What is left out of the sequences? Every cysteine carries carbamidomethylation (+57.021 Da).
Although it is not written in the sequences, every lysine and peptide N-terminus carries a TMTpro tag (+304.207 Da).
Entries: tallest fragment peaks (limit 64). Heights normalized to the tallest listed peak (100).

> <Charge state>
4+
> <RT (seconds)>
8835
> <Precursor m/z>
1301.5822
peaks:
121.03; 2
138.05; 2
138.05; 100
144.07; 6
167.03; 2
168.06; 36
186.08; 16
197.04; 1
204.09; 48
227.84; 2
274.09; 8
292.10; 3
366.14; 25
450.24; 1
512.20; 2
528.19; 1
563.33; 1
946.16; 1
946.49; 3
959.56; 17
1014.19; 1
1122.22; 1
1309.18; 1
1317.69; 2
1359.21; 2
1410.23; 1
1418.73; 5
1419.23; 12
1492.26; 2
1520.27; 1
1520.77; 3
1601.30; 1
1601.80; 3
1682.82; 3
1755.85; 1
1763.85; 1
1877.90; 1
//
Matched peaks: none
Match: not identified
Measured neutral mass: 5202.300 Da

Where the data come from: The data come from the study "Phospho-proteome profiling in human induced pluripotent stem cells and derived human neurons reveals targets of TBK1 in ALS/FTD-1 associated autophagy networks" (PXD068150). Sample species: Homo sapiens. Conditions of this sample: method: TMTpro 18-plex, Orbitrap HCD MS2. The protease here was trypsin. Which fragmentation method? HCD.